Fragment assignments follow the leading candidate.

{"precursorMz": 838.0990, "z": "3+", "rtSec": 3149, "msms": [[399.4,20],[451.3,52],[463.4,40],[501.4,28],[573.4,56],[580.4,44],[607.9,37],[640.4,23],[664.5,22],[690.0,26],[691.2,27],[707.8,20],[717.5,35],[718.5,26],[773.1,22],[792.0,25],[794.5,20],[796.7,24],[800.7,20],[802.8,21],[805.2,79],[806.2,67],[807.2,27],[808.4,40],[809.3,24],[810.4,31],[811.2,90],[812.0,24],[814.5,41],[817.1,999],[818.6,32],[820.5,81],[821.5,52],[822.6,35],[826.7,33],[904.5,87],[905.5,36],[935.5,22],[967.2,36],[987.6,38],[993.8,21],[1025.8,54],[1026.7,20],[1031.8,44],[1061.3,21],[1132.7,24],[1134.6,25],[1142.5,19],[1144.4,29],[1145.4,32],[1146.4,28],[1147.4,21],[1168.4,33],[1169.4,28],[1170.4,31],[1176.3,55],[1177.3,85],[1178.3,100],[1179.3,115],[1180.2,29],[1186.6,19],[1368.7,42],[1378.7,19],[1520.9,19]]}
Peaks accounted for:
y1	451.3
y2	580.4
y3	717.5
y6	987.6
y7	1134.6
y11^2	805.2
y16^2	1025.8
b2	463.4
b7	904.5
b9	1132.7
b10^2	640.4
b11	1378.7
b11^2	690.0
b13^2	792.0
b16^2	967.2
y4-NH3	814.5
b7 M+1	905.5
Best hit: [TMTpro]-SAPSADAPMFVM[Oxidation]GVNHEK[TMTpro] (prob. 0.99)
Modified residues: a TMTpro tag on the N-terminus, oxidation on M12 and a TMTpro tag on K18
Molecular formula: C97[13C]14H176N24[15N]4O33S2
Calculated mass: 2511.2747 Da
Precursor error: +0.2 ppm
Matched intensity: 20%
Backbone bonds with an ion: 10 of 17
From protein: Glyceraldehyde-3-phosphate dehydrogenase (GAPDH, P04406)
Location: 122-139
Species: Homo sapiens
Neutral mass: 2511.275 Da
Residues the ladder does not order: S1-A2, P3-A7, P8-M9, V14-N15

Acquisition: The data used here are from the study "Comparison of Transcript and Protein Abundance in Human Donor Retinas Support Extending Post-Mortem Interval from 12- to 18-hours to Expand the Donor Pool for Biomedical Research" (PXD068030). Source species: Homo sapiens. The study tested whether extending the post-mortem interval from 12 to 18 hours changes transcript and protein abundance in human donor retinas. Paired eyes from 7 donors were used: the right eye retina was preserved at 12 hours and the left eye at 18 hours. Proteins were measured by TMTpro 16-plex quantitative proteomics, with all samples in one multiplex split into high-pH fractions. Sample details: material: retina (macular punch inferior to fovea); mixed in multiplex: post-mortem interval 12 h and 18 h, 7 donors; fraction: high pH fraction 26% acetonitrile. Proteins were cut into peptides with trypsin. For these measurements the instrument was Orbitrap Eclipse and fragmentation was done by CID. Fragments were measured at unit resolution, so match them within 0.5 m/z.